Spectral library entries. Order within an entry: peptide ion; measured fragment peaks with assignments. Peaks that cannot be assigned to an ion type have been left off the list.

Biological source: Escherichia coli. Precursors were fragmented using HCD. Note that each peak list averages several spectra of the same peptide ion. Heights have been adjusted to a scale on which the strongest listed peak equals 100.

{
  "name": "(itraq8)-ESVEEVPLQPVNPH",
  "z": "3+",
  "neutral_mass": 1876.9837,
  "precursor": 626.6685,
  "peaks": [[101.07, 33, "imm. Q"], [102.06, 61, "imm. E"], [110.07, 59, "imm. H"], [156.08, 80, "y1"], [183.15, 63, "int PL-CO"], [197.13, 16, "int VP"], [211.15, 41, "int PL"], [235.12, 33, "y2-H2O"], [253.13, 89, "y2"], [259.09, 34, "int EE"], [305.21, 22, "intact tag"], [311.17, 28, "int PVN"], [339.20, 43, "int PLQ"], [367.17, 18, "y3"], [434.25, 41, "b1"], [503.28, 16, "b2-H2O"], [521.29, 38, "b2"], [563.30, 54, "y5"], [620.36, 37, "b3"], [674.33, 20, "y6-NH3"], [749.40, 67, "b4"], [850.45, 17, "a5"], [878.44, 100, "b5"], [901.50, 20, "y8"], [977.51, 24, "b6"]]
}
Certainty: 99%

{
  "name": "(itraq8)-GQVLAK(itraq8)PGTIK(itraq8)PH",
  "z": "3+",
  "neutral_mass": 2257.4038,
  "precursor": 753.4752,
  "peaks": [[110.07, 54, "imm. H"], [156.08, 62, "y1"], [235.12, 61, "y2-H2O"], [253.13, 100, "y2"], [305.21, 68, "intact tag"], [362.23, 44, "b1"], [462.30, 22, "a2"], [490.29, 71, "b2"], [589.36, 60, "b3"], [603.40, 70, "b6++"], [702.45, 49, "b4"], [773.49, 54, "b5"], [801.52, 47, "int PGTIK(itraq8)"], [1053.64, 74, "y7"]]
}
Certainty: 99%

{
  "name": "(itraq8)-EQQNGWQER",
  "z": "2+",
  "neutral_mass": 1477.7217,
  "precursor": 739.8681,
  "peaks": [[101.07, 20, "imm. Q"], [158.09, 27, "y1-NH3"], [159.09, 39, "imm. W"], [175.12, 100, "y1"], [305.21, 26, "intact tag"], [434.25, 74, "b1"], [562.31, 17, "b2"], [675.32, 23, "y5"], [731.35, 26, "prec-NH3++"], [789.37, 22, "y6"], [861.43, 15, "b5"], [917.43, 20, "y7"], [1045.49, 43, "y8"]]
}
Certainty: 99%

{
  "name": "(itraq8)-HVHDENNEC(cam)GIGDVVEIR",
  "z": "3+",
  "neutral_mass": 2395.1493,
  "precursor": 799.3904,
  "peaks": [[110.07, 87, "imm. H"], [175.12, 75, "y1"], [288.20, 75, "y2"], [305.21, 74, "intact tag"], [397.22, 78, "b4++"], [414.28, 29, "a1"], [442.27, 100, "b1"], [518.76, 35, "b6++"], [541.34, 60, "b2"], [575.78, 39, "b7++"], [615.39, 60, "y5"], [787.44, 97, "y7"], [957.54, 59, "y9"], [1117.57, 32, "y10"]]
}
Certainty: 99%

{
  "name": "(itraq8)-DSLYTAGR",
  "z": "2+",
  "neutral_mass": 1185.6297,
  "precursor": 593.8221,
  "peaks": [[136.08, 77, "imm. Y"], [158.09, 49, "y1-NH3"], [175.12, 91, "y1"], [215.12, 29, "y2-NH3"], [286.15, 18, "y3-NH3"], [305.21, 27, "intact tag"], [420.24, 78, "b1"], [507.27, 29, "b2"], [567.29, 19, "y5"], [620.36, 37, "b3"], [767.41, 100, "y7"]]
}
Certainty: 99%